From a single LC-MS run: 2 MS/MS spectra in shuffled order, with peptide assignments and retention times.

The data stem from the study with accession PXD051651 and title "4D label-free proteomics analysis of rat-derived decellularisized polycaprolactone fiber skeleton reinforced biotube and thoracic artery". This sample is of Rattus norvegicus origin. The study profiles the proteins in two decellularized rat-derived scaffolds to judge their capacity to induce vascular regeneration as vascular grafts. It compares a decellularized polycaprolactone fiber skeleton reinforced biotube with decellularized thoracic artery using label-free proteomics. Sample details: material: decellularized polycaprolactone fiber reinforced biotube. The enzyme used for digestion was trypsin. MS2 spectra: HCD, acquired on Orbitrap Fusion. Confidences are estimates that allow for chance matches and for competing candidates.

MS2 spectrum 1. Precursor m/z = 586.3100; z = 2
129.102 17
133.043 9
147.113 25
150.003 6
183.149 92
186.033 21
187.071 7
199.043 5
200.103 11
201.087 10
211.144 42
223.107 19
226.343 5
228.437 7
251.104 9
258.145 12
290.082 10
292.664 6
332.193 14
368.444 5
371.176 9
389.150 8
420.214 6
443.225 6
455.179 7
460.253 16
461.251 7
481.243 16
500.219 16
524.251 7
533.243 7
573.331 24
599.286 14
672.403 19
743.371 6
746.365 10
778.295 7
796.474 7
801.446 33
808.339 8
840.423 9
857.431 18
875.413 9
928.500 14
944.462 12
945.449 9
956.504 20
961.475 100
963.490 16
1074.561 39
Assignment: PLC(cam)EVLQGQK
Estimated probability: 0.99
Assignments:
129.102 17 y1-H2O+
133.043 9 imm(C(cam))
147.113 25 y1+
150.003 6 ?
183.149 92 a2+
186.033 21 ?
187.071 7 ?
199.043 5 ?
200.103 11 ?
201.087 10 ?
211.144 42 b2+
223.107 19 ?
226.343 5 ?
228.437 7 ?
251.104 9 ?
258.145 12 y2-NH3+
290.082 10 internal-C(cam)E
292.664 6 ?
332.193 14 y3+
368.444 5 ?
371.176 9 b3+
389.150 8 internal-C(cam)EV
420.214 6 ?
443.225 6 y4-NH3+
455.179 7 ?
460.253 16 y4+
461.251 7 ?
481.243 16 y8++
500.219 16 b4+
524.251 7 ?
533.243 7 ?
573.331 24 y5+
599.286 14 b5+
672.403 19 y6+
743.371 6 ?
746.365 10 ?
778.295 7 ?
796.474 7 ?
801.446 33 y7+
808.339 8 ?
840.423 9 b7+
857.431 18 ?
875.413 9 ?
928.500 14 ?
944.462 12 y8-NH3+
945.449 9 ?
956.504 20 ?
961.475 100 y8+
963.490 16 ?
1074.561 39 y9+
Recorded at 28.0 min

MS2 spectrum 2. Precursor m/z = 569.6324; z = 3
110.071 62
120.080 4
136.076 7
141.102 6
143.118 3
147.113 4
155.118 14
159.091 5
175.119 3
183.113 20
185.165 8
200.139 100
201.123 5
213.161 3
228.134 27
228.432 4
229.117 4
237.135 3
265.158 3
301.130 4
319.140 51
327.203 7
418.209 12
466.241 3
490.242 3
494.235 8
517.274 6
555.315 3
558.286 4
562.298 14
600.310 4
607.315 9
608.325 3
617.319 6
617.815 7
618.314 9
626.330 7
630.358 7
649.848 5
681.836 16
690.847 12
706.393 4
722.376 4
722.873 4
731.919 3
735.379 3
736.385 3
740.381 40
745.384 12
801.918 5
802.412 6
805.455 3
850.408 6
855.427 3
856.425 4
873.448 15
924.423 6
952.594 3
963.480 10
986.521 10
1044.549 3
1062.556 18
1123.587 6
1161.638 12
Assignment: NLVEQHIQDIVVHY
Estimated probability: 0.99
Assignments:
110.071 62 imm(H)
120.080 4 ?
136.076 7 imm(Y)
141.102 6 ?
143.118 3 ?
147.113 4 ?
155.118 14 ?
159.091 5 ?
175.119 3 ?
183.113 20 ?
185.165 8 internal-LV-CO
200.139 100 a2+
201.123 5 internal-VE-CO
213.161 3 internal-LV
228.134 27 b2+
228.432 4 ?
229.117 4 internal-VE
237.135 3 internal-VH
265.158 3 ?
301.130 4 y2-H2O+
319.140 51 y2+
327.203 7 b3+
418.209 12 y3+
466.241 3 ?
490.242 3 ?
494.235 8 internal-VEQH
517.274 6 y4+
555.315 3 ?
558.286 4 ?
562.298 14 y9++
600.310 4 ?
607.315 9 ?
608.325 3 ?
617.319 6 y10-H2O++
617.815 7 y10-NH3++
618.314 9 y10-NH3++ isotope
626.330 7 y10++
630.358 7 y5+
649.848 5 ?
681.836 16 y11-H2O++
690.847 12 y11++
706.393 4 ?
722.376 4 ?
722.873 4 ?
731.919 3 ?
735.379 3 ?
736.385 3 ?
740.381 40 y12++
745.384 12 y6+
801.918 5 ?
802.412 6 ?
805.455 3 ?
850.408 6 ?
855.427 3 y7-H2O+
856.425 4 y7-NH3+
873.448 15 y7+
924.423 6 ?
952.594 3 ?
963.480 10 ?
986.521 10 y8+
1044.549 3 ?
1062.556 18 ?
1123.587 6 y9+
1161.638 12 ?
Recorded at 69.0 min